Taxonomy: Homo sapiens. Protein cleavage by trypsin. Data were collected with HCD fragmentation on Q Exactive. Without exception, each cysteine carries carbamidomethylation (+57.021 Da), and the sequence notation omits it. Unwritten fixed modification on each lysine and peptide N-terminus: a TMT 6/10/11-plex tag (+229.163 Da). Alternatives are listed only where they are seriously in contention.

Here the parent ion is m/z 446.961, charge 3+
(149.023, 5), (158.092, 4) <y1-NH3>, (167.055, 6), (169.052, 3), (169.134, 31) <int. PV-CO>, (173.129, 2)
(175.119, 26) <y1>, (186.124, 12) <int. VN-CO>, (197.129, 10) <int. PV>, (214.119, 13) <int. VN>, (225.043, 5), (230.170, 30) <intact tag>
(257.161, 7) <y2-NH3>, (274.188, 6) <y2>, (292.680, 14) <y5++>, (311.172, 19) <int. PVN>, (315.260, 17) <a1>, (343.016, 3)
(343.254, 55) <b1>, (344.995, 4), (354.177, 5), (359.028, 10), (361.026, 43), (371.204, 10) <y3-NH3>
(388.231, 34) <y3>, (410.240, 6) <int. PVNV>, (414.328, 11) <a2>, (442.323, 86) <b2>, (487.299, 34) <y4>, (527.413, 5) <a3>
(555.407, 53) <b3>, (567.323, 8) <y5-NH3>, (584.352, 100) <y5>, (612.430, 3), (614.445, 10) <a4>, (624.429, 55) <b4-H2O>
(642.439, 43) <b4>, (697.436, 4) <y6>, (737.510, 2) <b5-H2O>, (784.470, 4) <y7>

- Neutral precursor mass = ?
  Using (m/z − 1.00728) × 3, the mass is 1337.861 Da.

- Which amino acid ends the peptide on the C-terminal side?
  Arginine [R].

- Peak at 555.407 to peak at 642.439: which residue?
  The residue matching the gap of 87.032 is serine (S), residue mass 87.032.

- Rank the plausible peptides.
  - LVLSLPVNVR: 0.99

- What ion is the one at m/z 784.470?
  m/z: 784.470 | Ion: y7 | Description: the last 7 residues (SLPVNVR), charge 1+

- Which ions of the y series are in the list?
  y1, y2, y3, y4, y5, y6 and y7.